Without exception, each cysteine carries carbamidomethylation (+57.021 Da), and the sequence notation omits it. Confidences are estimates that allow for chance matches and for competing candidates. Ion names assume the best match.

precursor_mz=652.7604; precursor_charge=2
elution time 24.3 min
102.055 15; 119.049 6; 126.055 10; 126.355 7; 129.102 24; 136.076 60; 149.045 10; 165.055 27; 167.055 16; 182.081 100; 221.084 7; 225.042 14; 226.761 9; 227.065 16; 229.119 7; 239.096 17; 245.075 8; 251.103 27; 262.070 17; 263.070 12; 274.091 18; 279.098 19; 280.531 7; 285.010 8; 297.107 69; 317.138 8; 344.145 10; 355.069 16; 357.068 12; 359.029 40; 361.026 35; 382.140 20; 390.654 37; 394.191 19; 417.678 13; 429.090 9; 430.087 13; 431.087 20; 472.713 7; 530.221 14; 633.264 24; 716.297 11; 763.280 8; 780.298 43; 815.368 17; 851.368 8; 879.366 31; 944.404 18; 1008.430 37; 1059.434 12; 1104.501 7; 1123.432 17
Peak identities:
102.06  E immonium
136.08  Y immonium
182.08  y1
227.07  int. ED-H2O
229.12  int. VE
245.08  int. ED
263.07  int. DM[Oxidation]
279.10  y2-H2O
297.11  y2
317.14  b5++
344.15  int. VED
382.14  b6-NH3++
390.65  b6++
633.26  b5
716.30  b6-CH4SO
763.28  b6-NH3
780.30  b6
815.37  b7-CH4SO
851.37  a7
879.37  b7
1059.43  b9-CH4SO
1123.43  b9
Possible sequences:
1. KNM[Oxidation]QDM[Oxidation]VEDY (0.99)
Mods: oxidation on M3 and oxidation on M6 | Molecular formula: C52H81N13O22S2 | Precursor mass error: +0.1 ppm | Matched intensity: 53% | Bond coverage: 5 of 9 | Organism: Homo sapiens | Order not shown by the fragments: K1-D5

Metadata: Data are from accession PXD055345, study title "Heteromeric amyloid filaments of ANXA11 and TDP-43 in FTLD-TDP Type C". The biological material was derived from Homo sapiens. Conditions of this sample: material: prefrontal cortex, sarkosyl-insoluble filament extract; clinical group: FTLD-TDP type C; extract: sarkosyl-insoluble, chymotrypsin digest; fraction: 5. Digestion was done with chymotrypsin. Acquisition details: instrument Q Exactive Plus, fragmentation HCD.